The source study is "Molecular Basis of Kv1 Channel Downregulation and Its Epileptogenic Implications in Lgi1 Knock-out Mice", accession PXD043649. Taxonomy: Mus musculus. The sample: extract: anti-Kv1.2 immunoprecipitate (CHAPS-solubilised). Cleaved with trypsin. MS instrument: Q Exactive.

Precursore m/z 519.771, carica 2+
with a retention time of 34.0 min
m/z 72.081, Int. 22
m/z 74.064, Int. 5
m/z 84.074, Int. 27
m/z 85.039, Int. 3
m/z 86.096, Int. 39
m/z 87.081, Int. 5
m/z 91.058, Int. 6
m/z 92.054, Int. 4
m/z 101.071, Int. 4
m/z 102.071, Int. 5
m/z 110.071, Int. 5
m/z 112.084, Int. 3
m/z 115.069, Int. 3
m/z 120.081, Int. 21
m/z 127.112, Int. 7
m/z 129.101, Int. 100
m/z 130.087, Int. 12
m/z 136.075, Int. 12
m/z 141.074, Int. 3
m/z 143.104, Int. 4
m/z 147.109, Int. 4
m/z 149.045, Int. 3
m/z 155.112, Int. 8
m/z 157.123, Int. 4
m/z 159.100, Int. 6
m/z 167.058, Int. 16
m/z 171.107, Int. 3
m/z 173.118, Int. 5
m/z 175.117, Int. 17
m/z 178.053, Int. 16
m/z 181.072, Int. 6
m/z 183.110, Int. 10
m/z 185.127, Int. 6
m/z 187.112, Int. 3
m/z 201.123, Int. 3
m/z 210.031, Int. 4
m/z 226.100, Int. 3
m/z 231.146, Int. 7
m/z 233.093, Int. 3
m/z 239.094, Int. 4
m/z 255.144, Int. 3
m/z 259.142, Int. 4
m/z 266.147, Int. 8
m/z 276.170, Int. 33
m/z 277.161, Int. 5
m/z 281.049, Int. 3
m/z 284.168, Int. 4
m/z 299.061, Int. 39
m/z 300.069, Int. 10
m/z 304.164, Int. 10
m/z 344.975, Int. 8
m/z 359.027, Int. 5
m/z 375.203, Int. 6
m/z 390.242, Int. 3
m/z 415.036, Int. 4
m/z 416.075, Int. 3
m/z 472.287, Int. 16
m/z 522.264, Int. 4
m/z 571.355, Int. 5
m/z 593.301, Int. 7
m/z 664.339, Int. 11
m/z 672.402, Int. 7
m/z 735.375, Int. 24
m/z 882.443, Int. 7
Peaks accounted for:
m/z 175.117: y(1) +R
m/z 522.264: y(4) +AFE
m/z 593.301: y(5) +A
m/z 664.339: y(6) +A
m/z 882.443: y(8) +FA
m/z 304.164: b(2) +(+57.02)-VF
m/z 375.203: b(3) +A
m/z 735.375: b(7)
m/z 129.101: a(1)
m/z 276.170: a(2)
m/z 72.081: V immonium
m/z 120.081: F immonium
Proposed peptide: (+57.02)-VFAAAAFER - 0.90
Formula: C48H71N13O13
Matched intensity: 40%
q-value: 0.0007
Neutral mass: 1037.527 Da